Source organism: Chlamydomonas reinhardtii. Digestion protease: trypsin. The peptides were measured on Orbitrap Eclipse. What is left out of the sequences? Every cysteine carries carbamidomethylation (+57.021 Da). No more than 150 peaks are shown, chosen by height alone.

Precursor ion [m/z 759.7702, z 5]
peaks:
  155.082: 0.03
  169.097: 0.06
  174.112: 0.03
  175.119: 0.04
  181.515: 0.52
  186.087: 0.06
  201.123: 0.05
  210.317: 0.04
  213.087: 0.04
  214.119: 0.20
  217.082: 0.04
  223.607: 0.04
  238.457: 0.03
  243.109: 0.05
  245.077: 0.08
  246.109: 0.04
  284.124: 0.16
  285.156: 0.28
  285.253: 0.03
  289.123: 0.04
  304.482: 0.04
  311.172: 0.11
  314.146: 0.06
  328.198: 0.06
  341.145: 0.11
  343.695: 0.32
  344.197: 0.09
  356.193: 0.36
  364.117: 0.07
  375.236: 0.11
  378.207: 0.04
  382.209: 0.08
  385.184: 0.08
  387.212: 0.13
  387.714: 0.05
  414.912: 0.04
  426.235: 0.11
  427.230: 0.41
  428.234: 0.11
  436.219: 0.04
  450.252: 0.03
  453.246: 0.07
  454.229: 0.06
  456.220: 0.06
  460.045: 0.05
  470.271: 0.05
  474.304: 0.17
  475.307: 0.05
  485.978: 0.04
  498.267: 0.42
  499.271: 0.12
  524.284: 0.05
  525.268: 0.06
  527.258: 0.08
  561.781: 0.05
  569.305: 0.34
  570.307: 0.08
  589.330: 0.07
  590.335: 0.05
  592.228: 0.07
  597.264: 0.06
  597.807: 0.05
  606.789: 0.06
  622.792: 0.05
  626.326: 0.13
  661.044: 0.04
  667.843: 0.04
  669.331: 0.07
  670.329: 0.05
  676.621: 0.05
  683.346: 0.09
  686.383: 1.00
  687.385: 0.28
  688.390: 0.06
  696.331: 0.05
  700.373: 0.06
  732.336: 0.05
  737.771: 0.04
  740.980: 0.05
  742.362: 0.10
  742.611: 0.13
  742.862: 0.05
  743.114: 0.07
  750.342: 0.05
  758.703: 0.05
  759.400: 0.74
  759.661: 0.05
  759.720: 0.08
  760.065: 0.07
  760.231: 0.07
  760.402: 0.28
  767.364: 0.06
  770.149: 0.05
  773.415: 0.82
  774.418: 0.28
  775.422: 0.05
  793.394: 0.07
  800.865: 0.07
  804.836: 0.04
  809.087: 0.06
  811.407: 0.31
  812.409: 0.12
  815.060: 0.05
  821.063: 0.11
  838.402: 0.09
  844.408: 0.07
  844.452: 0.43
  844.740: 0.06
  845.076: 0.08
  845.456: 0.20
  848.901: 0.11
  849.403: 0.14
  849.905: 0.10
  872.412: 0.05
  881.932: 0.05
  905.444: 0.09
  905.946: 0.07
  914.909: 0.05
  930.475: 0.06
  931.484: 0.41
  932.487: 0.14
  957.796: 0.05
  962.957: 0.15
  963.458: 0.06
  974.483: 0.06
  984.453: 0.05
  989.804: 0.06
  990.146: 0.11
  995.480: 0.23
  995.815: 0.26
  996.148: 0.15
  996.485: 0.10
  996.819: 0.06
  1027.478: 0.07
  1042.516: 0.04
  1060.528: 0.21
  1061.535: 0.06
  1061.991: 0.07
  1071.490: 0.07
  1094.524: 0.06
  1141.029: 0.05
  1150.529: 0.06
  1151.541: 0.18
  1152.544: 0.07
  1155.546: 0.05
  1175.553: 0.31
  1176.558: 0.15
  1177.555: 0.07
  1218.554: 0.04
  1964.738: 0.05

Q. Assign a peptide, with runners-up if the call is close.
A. AAAAAAAAGGQPGEGIATSPRPNGVTM(+15.99)DLDESASPDVSLR (99%)

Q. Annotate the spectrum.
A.
- y1, 175.119
- y3, 375.236
- y4, 474.304
- y5, 589.330
- y6, 686.383
- y6^2, 343.695
- y7, 773.415
- y7^2, 387.212
- y8, 844.452
- y9, 931.484
- y10, 1060.528
- y11, 1175.553
- y24^3, 844.408
- y29^3, 995.480
- b3, 214.119
- b4, 285.156
- b5, 356.193
- b6, 427.230
- b7, 498.267
- b8, 569.305
- b9, 626.326
- b10, 683.346
- b11, 811.407
- b14, 1094.524
- b15, 1151.541
- y7-H2O^2, 378.207
- y10-H2O, 1042.516
- b11-H2O, 793.394
- a5, 328.198
- a7, 470.271
- internal PG, 155.082
- internal GQ, 186.087
- internal VT, 201.123
- internal PD, 213.087
- internal ES, 217.082
- internal GGQ, 243.109
- internal DE, 245.077
- internal SAS, 246.109
- internal PGE, 284.124
- internal AGGQ, 314.146
- internal PGEG, 341.145
- internal TM(+15.99)D, 364.117
- internal PGEGI, 454.229
- internal PGEGIA, 525.268
- y6^2 M+1, 344.197
- y7^2 M+1, 387.714
- b6 M+1, 428.234
- y4 M+1, 475.307
- b7 M+1, 499.271
- b8 M+1, 570.307
- y5 M+1, 590.335
- y6 M+1, 687.385
- y6 M+2, 688.390
- y7 M+1, 774.418
- y7 M+2, 775.422
- b11 M+1, 812.409
- y24^3 M+1, 844.740
- y24^3 M+2, 845.076
- y8 M+1, 845.456
- y9 M+1, 932.487
- y29^3 M+1, 995.815
- y29^3 M+2, 996.148
- y29^3 M+3, 996.485
- y10 M+1, 1061.535
- b15 M+1, 1152.544
- y11 M+1, 1176.558
- y11 M+2, 1177.555

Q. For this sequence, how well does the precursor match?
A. The computed m/z is 759.7708; the error is therefore -0.8 ppm.

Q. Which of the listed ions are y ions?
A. y1, y3, y4, y5, y6, y7, y8, y9, y10, y11, y24 and y29.

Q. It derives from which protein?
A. adenylate kinase (CHLRE_06g249900v5, A8HYW3), residues 928 to 967.

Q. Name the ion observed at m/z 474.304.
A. The ion observed at m/z 474.304 is y4. It represents the last 4 residues (VSLR), charge 1+.